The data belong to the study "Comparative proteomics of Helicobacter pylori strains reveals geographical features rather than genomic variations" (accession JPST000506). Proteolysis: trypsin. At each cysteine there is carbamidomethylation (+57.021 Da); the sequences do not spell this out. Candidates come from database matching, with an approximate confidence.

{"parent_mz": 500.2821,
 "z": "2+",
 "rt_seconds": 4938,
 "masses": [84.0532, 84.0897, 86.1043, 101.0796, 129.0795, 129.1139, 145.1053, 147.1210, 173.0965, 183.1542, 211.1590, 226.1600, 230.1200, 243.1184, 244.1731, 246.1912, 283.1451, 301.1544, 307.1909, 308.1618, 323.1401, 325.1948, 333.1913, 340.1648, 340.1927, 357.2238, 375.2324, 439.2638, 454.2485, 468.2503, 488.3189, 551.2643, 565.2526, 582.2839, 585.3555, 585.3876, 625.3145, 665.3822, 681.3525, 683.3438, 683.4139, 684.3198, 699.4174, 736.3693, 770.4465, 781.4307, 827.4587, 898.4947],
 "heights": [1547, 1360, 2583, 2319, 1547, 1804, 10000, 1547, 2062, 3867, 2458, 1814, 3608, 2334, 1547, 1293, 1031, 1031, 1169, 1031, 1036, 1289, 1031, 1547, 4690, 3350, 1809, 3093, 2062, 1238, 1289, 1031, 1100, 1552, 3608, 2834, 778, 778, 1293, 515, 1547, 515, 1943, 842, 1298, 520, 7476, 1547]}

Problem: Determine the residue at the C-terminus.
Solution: K, that is, lysine.

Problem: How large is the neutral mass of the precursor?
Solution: 998.550 Da. Working: subtract the proton mass 1.00728 from the m/z, then multiply by 2.

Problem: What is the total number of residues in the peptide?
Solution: 10 residues.

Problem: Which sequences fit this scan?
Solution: TAGANPIEVK
ID confidence: confident

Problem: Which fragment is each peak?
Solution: 827.4587 (y8+); 585.3555 (y5+); 699.4174 (y6+); 898.4947 (y9+); 770.4465 (y7+); 283.1451 (b4-H2O+); 301.1544 (b4+); 736.3693 (b8-H2O+)

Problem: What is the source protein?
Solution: Chaperonin GroEL (groEL, P42383, Helicobacter pylori), residues 107 to 116.

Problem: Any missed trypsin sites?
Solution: No, none.